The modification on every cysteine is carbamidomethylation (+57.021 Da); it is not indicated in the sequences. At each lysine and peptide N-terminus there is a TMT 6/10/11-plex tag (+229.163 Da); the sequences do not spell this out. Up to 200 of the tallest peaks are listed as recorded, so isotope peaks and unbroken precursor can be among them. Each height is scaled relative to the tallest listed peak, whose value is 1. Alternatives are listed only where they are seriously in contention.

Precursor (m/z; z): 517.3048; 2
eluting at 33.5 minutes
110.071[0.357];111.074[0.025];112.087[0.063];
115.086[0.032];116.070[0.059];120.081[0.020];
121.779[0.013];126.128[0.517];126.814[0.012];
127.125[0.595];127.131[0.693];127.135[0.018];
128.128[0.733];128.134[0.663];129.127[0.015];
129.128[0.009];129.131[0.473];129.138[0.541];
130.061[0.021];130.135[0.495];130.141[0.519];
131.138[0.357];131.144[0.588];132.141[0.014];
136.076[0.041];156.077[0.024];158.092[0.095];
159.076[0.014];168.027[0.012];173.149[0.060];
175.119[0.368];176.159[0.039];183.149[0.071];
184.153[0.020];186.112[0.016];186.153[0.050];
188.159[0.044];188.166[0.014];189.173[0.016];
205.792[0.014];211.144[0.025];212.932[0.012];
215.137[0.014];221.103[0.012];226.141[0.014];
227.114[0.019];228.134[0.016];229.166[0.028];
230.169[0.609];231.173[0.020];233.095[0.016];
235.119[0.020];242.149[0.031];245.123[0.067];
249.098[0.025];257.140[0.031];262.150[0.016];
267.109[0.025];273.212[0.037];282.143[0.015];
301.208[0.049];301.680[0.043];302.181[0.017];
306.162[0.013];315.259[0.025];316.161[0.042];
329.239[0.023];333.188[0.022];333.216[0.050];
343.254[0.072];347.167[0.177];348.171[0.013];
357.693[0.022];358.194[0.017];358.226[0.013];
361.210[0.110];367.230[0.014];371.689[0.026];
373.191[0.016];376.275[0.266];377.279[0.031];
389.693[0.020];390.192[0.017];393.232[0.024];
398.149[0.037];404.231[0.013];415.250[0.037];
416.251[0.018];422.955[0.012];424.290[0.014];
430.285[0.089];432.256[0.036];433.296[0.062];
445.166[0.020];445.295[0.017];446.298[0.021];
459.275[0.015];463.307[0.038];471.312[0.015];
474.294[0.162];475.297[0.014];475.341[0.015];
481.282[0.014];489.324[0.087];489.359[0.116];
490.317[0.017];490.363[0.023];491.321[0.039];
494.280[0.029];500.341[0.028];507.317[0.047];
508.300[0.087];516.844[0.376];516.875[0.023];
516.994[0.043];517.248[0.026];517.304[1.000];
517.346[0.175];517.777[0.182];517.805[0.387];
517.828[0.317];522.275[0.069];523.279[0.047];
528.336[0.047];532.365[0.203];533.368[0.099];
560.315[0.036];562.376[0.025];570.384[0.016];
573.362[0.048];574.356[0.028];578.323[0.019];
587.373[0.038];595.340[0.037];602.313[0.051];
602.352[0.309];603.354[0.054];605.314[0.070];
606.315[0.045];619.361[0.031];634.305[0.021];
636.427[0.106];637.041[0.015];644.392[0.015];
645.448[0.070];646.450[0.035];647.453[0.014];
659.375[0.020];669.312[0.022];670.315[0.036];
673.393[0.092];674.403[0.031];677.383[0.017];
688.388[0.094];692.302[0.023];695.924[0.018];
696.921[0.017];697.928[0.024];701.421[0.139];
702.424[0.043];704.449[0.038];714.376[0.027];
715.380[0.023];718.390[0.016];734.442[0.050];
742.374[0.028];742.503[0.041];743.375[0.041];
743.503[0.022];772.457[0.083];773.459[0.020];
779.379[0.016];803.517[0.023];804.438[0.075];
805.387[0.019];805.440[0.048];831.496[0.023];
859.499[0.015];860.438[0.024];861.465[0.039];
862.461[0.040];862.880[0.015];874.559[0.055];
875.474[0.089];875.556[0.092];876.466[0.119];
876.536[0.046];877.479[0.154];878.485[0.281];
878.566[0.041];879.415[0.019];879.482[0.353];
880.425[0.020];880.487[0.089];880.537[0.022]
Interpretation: MIQVASR 95%
Mods: only the fixed ones
Molecular formula: C41[13C]4H81N12[15N]O12S
Theoretical neutral mass: 1032.5953 Da
Precursor mass error: -0.2 ppm
Cleavages seen: 6 of 6
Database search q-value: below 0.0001
What each peak is: imm. R-NH3 (112.09); reporter ion (126.13); reporter ion (127.13); reporter ion (127.13); reporter ion (127.14); reporter ion (128.13); reporter ion (128.13); reporter ion (129.13); reporter ion (129.13); reporter ion (129.13); reporter ion (129.14); reporter ion (130.14); reporter ion (130.14); reporter ion (131.14); reporter ion (131.14); reporter ion M+1 (132.14); y1-NH3 (158.09); y1 (175.12); cleaved tag (230.17); cleaved tag M+1 (231.17); y2-NH3 (245.12); y2 (262.15); y3-NH3 (316.16); y3 (333.19); a1 (333.22); b1 (361.21); y4 (432.26); a2 (446.30); b2 (474.29); b2 M+1 (475.30); precursor-H2O++ (508.30); precursor++ (517.30); precursor++ M+1 (517.81); y5 (560.32); a3 (574.36); b3 (602.35); b3 M+1 (603.35); y6 (673.39); y6 M+1 (674.40); b4 (701.42); b4 M+1 (702.42); b5 (772.46); b5 M+1 (773.46)
Probably co-isolated: YEM[+15.9949]HPLGVK (3+, m/z 516.63): y1 (376.28); y2 (475.34); b2 (522.28); y3 (532.37); y4 (645.45); b3 (669.31); y5 (742.50)

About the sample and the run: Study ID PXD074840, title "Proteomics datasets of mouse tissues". Organism(s): Mus musculus. Proteolysis was carried out with trypsin. Precursors were fragmented using HCD; instrument: Orbitrap Exploris 240.